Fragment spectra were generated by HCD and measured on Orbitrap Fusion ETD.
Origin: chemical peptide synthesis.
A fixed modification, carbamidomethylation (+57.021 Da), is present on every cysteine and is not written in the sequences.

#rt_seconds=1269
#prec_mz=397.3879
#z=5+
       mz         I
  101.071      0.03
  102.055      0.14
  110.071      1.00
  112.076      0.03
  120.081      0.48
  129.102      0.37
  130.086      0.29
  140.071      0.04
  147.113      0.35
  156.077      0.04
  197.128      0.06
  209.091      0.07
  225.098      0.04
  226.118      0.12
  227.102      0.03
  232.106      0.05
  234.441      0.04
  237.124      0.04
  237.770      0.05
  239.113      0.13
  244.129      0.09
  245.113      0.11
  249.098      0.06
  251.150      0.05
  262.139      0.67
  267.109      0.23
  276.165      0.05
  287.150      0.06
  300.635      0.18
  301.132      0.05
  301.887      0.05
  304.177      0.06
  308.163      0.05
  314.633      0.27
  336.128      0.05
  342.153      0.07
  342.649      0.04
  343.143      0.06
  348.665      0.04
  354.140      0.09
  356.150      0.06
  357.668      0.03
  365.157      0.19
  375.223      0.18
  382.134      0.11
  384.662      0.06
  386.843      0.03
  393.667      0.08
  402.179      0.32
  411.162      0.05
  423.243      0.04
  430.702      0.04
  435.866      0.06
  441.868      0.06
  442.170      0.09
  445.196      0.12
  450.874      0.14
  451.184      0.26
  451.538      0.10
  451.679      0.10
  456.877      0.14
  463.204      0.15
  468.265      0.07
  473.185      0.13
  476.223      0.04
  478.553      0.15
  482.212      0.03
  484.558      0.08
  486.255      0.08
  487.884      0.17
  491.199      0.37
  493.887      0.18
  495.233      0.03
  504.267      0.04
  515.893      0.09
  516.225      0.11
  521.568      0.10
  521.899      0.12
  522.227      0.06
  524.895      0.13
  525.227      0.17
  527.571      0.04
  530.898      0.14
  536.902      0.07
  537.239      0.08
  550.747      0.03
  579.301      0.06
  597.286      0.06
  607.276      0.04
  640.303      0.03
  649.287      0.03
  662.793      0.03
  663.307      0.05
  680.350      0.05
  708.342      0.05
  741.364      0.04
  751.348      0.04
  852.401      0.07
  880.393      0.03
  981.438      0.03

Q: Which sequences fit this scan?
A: HESHHTGDFRFQEIDK [0.99]

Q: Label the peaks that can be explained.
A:
* 101.071 = Imm-Q
* 102.055 = Imm-E
* 110.071 = Imm-H
* 120.081 = Imm-F
* 129.102 = y1-H2O
* 130.086 = y1-NH3
* 147.113 = y1
* 225.098 = int. SH
* 239.113 = a2
* 244.129 = y2-H2O
* 245.113 = y2-NH3
* 249.098 = b2-H2O
* 262.139 = y2
* 267.109 = b2
* 304.177 = int. FR
* 314.633 = b5^2
* 336.128 = b3-H2O
* 354.140 = b3
* 356.150 = b6-H2O^2
* 365.157 = b6^2
* 375.223 = y3
* 384.662 = b7-H2O^2
* 393.667 = b7^2
* 402.179 = b10^3
* 411.162 = int. HTGD
* 442.170 = b8-H2O^2
* 451.184 = b8^2
* 451.679 = b8^2 iso1
* 463.204 = a4
* 473.185 = b4-H2O
* 476.223 = int. GDFR
* 486.255 = y4-H2O
* 491.199 = b4
* 493.887 = b12^3
* 504.267 = y4
* 536.902 = b13^3
* 537.239 = b13^3 iso1
* 579.301 = int. FRFQ

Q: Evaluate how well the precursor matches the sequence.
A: The calculated m/z is 397.3879, so the error is 0.0 ppm.